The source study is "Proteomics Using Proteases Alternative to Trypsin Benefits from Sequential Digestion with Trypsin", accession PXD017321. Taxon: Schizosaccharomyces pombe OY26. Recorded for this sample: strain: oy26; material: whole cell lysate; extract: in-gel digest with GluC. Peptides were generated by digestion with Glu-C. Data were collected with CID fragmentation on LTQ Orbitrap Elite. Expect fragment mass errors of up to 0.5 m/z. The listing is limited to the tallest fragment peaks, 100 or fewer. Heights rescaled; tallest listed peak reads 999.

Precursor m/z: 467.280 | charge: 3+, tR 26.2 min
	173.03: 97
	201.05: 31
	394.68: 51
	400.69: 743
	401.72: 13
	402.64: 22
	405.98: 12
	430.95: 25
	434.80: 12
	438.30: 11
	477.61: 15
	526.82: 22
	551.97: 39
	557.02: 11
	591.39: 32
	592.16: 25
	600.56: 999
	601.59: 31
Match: SLPSQKKQKKVE, 60% / anything else, 40%
Neutral mass: 1398.818 Da
Annotated peaks: y10^2+ (600.56) | y10^3+ (400.69) | a2 (173.03) | y9^2+ (551.97) | y10-H2O^2+ (591.39) | b2 (201.05)